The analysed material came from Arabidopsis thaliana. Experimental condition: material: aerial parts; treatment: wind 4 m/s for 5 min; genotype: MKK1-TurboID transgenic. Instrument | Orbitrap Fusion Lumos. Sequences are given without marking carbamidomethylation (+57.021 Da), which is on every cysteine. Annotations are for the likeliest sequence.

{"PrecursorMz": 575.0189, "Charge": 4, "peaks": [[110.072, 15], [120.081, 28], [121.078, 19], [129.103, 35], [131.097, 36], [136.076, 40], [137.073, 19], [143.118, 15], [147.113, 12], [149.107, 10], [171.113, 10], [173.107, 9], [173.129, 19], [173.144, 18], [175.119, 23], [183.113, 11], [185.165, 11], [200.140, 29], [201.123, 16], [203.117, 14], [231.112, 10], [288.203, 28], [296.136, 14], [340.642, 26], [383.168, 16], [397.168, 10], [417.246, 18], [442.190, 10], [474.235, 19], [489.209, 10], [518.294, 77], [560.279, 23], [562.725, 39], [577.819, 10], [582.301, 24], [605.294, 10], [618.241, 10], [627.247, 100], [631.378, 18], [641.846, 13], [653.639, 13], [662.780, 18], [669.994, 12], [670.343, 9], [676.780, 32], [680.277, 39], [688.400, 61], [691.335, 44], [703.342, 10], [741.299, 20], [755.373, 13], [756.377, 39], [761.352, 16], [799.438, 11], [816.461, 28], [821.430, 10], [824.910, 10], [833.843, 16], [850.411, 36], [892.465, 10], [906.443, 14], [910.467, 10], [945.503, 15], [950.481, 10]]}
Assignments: y1 at 175.12 | y2 at 288.20 | y3 at 417.25 | y4 at 518.29 | y5 at 631.38 | y6 at 688.40 | y7 at 816.46 | y8 at 945.50 | b3 at 296.14 | b4 at 383.17 | b10++ at 489.21 | b11++ at 562.73 | b12++ at 627.25 | b13++ at 676.78 | b14++ at 741.30 | b16++ at 833.84 | y7-NH3 at 799.44 | b12-H2O++ at 618.24 | internal GL-CO at 143.12 | internal GL at 171.11 | imm. H at 110.07
First choice: SAHSPSSHDAM(ox)EVEQGLTELR (99%)
Mods: oxidation on M11
Chemical formula: C93H149N29O37S
Mass error: +3.3 ppm
Observed mass: 2296.046 Da